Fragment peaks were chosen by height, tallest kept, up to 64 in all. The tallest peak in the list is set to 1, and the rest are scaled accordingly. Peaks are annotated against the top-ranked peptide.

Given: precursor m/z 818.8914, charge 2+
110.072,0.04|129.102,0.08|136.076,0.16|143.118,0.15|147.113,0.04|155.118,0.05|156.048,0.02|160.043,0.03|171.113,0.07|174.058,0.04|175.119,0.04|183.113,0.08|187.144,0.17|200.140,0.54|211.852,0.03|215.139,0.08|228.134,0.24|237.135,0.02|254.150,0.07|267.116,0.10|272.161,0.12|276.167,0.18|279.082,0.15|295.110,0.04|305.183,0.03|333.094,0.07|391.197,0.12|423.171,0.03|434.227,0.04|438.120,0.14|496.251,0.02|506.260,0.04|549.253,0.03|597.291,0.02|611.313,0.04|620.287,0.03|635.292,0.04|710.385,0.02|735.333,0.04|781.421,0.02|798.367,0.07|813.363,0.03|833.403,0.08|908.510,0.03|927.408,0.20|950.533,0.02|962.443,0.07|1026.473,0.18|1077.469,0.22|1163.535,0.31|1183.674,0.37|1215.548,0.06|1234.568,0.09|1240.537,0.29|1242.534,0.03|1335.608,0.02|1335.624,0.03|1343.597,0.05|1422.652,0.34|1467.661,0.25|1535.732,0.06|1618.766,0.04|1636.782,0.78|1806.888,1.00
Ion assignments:
* 110.07 = imm H
* 136.08 = imm Y
* 175.12 = y1
* 187.14 = a2
* 215.14 = b2
* 276.17 = y2
* 506.26 = y4
* 611.31 = b6
* 635.29 = y5
* 710.39 = b7
* 798.37 = y6
* 927.41 = y7
* 1026.47 = y8
* 1163.54 = y9
* 1234.57 = y10
* 1335.62 = y11
* 1343.60 = b12-H2O
* 1422.65 = y12
* 1535.73 = y13
* 1636.78 = prec
First choice: TISTAHVEYETETR, 99%
Mods: none | Molecular formula: C69H109N19O27 | Explained intensity: 37% | Bond coverage: 12 of 13 | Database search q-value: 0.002 | From protein: Elongation factor Tu (tuf, P33166) | Location: 63-76 | Order not shown by the fragments: T11-E12

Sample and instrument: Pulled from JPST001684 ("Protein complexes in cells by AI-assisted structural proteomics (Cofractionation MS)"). The material is from Bacillus subtilis subsp. subtilis str. 168. Sample details: strain: 168. Proteolysis: trypsin. MS used: Q Exactive.